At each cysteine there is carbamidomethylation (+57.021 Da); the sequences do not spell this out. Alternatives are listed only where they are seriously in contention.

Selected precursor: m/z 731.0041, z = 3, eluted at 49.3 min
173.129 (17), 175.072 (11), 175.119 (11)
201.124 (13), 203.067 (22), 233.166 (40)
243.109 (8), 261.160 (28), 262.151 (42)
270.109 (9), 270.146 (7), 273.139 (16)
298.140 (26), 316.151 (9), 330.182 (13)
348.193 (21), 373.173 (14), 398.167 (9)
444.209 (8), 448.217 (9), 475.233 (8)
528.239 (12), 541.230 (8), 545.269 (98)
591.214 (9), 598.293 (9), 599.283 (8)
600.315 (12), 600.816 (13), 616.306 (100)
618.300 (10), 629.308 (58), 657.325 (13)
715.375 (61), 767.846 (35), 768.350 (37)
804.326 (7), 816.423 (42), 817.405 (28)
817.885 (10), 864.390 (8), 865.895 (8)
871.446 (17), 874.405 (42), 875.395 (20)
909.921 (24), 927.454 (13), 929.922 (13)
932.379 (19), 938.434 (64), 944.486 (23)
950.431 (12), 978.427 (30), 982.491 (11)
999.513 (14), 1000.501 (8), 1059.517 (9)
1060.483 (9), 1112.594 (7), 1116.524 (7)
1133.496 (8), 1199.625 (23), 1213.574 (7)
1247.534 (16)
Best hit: DSLGANVGNNPGEQTVAPGESR plus a sodium ion in place of a proton (+21.982 Da), site not determined, probability 90%
Precursor neutral mass: 2189.990 Da
Interpreted peaks:
173.13	int. SL-CO
175.07	a2
175.12	y1
201.12	int. SL
203.07	b2
243.11	int. GAN
262.15	y2
273.14	y5^2
298.14	b3-H2O
316.15	b3
373.17	b4
444.21	b5
448.22	y4
528.24	y5-NH3
541.23	b6-NH3
545.27	y5
598.29	y6-H2O
599.28	y6-NH3
616.31	y6
657.33	b7
715.38	y7
767.85	y15^2
768.35	y15^2 iso1
816.42	y8
865.90	y17-NH3^2
874.41	y17^2
909.92	y18^2
927.45	y9-NH3
929.92	y19-NH3^2
938.43	y19^2
944.49	y9
1247.53	b13

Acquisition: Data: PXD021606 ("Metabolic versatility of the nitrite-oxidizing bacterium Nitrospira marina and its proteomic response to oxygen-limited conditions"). This one is from Nitrospira marina Nb-295. Experimental condition: strain: Nb-295; material: cells. The proteins were cleaved with trypsin. The instrument used was Q Exactive.